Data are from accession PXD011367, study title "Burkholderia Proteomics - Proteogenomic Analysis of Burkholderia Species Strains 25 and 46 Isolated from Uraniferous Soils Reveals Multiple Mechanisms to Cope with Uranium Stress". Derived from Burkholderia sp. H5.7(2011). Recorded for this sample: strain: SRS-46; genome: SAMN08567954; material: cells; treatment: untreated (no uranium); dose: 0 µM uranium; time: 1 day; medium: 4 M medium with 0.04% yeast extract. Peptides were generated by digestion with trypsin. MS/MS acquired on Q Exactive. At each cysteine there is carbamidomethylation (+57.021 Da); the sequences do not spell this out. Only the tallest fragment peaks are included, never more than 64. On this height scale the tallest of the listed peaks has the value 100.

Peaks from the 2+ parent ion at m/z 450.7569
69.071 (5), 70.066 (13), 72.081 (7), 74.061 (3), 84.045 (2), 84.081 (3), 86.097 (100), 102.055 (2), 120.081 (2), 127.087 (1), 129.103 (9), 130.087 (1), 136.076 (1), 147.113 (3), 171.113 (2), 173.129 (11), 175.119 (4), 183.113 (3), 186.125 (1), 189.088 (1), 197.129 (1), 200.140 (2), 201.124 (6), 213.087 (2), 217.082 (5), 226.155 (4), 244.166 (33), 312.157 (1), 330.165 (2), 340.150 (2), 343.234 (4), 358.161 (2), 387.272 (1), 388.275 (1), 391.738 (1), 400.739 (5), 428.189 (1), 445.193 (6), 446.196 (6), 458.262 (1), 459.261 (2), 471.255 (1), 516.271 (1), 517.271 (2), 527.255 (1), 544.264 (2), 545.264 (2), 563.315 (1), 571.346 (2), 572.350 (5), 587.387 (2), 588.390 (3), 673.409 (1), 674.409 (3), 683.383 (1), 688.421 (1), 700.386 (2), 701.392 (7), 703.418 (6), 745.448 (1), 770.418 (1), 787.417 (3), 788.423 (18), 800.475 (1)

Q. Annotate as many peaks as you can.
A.
P immonium	70.07
V immonium	72.08
E-18 immonium	84.05
K-17 immonium	84.08
L/I immonium	86.10
E immonium	102.06
y1-18	129.10
y1-17	130.09
y1	147.11
a2	173.13
b2-18	183.11
int(SE-28)	189.09
int(VP)	197.13
b2	201.12
int(SE)	217.08
y2-18	226.16
y2	244.17
b3-18	312.16
b3	330.17
int(ELD-18)	340.15
y3	343.23
int(ELD)	358.16
int(SELD)	445.19
y4	458.26
y5	571.35
y6	700.39
y7	787.42

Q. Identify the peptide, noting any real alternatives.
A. ISELDVPK, 99%

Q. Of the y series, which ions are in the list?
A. y1, y2, y3, y4, y5, y6 and y7.

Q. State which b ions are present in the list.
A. b2 and b3.

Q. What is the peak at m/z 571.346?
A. Peak at m/z 571.346, assigned y5: the last 5 residues (LDVPK), charge 1+.